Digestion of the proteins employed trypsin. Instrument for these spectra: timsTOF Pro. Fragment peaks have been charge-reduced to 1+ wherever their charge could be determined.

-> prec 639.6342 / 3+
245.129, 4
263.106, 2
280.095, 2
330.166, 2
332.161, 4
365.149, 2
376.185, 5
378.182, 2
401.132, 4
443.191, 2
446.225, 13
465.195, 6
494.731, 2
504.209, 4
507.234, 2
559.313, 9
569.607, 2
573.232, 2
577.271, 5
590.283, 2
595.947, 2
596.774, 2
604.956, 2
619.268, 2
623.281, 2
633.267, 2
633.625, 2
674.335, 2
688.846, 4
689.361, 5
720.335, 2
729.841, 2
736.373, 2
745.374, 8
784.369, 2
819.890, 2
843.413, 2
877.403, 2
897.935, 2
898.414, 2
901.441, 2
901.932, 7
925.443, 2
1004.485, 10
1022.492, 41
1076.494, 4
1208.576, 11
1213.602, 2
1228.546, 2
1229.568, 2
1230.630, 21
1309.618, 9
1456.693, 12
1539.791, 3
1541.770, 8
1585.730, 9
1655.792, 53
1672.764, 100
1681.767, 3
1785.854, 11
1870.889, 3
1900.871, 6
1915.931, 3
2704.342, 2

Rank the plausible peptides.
{"MISEFTWPNHDLPSDK": "very high, 99%"}

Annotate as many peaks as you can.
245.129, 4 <b2>
263.106, 2 <none>
280.095, 2 <none>
330.166, 2 <int. ISE>
332.161, 4 <b3>
365.149, 2 <none>
376.185, 5 <none>
378.182, 2 <none>
401.132, 4 <none>
443.191, 2 <b4-H2O>
446.225, 13 <y4>
465.195, 6 <none>
494.731, 2 <none>
504.209, 4 <none>
507.234, 2 <none>
559.313, 9 <y5>
569.607, 2 <none>
573.232, 2 <none>
577.271, 5 <int. PNHDL>
590.283, 2 <none>
595.947, 2 <none>
596.774, 2 <none>
604.956, 2 <none>
619.268, 2 <none>
623.281, 2 <none>
633.267, 2 <none>
633.625, 2 <precursor-H2O+++>
674.335, 2 <y6>
688.846, 4 <none>
689.361, 5 <none>
720.335, 2 <y12-NH3++>
729.841, 2 <none>
736.373, 2 <none>
745.374, 8 <none>
784.369, 2 <y13-H2O++>
819.890, 2 <none>
843.413, 2 <none>
877.403, 2 <b7-H2O>
897.935, 2 <none>
898.414, 2 <none>
901.441, 2 <none>
901.932, 7 <none>
925.443, 2 <y8>
1004.485, 10 <y9-H2O>
1022.492, 41 <y9>
1076.494, 4 <none>
1208.576, 11 <y10>
1213.602, 2 <none>
1228.546, 2 <none>
1229.568, 2 <none>
1230.630, 21 <none>
1309.618, 9 <y11>
1456.693, 12 <y12>
1539.791, 3 <none>
1541.770, 8 <none>
1585.730, 9 <y13>
1655.792, 53 <none>
1672.764, 100 <y14>
1681.767, 3 <none>
1785.854, 11 <y15>
1870.889, 3 <none>
1900.871, 6 <none>
1915.931, 3 <none>
2704.342, 2 <none>

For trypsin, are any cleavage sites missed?
None present.